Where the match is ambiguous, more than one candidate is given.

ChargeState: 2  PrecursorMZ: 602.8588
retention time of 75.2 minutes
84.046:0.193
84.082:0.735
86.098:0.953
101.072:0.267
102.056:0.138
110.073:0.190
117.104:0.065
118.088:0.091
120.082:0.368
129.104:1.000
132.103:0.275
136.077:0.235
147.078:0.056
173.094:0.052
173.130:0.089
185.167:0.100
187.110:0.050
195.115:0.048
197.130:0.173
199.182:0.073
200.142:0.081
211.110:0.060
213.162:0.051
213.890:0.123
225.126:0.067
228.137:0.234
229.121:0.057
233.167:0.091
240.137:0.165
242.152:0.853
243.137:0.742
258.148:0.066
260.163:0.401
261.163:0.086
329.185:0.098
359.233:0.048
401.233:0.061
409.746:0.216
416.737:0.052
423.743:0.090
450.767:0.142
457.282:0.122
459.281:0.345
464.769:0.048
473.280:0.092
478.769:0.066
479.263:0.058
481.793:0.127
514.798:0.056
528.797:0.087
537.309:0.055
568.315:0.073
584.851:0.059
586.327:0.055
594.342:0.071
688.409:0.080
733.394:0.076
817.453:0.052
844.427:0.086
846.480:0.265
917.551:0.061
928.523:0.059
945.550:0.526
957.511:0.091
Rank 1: KEAKEFLVQL - very strong
Modifications: none
Elemental formula: C56H93N13O16
Explained intensity: 66%
Cleavages seen: 8 of 9
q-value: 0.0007
Explained peaks: 84.046 -> Imm-E-H2O | 84.082 -> Imm-K-NH3 | 86.098 -> Imm-L/I | 101.072 -> Imm-Q | 102.056 -> Imm-E | 120.082 -> Imm-F | 132.103 -> y1 | 185.167 -> internal LV-CO | 200.142 -> internal AK | 213.162 -> internal LV | 228.137 -> internal VQ | 233.167 -> internal FL-CO | 240.137 -> b2-H2O | 242.152 -> y2-H2O | 243.137 -> y2-NH3 | 258.148 -> b2 | 260.163 -> y2 | 261.163 -> internal FL | 329.185 -> b3 | 359.233 -> y3 | 423.743 -> b7++ | 457.282 -> b4 | 464.769 -> b8-NH3++ | 473.280 -> b8++ | 528.797 -> b9-NH3++ | 537.309 -> b9++ | 568.315 -> b5-H2O | 586.327 -> b5 | 594.342 -> parent-NH3++ | 733.394 -> b6 | 846.480 -> b7 | 917.551 -> a8 | 928.523 -> b8-NH3 | 945.550 -> b8

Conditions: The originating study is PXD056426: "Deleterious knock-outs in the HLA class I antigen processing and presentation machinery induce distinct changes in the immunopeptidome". Sampled organism(s): Homo sapiens. Experimental condition: strain: HAP1; material: cultured cells; extract: HLA class I immunopeptides (W6/32 immunoprecipitation). Protease: none. MS instrument: Q Exactive HF | fragmentation: HCD.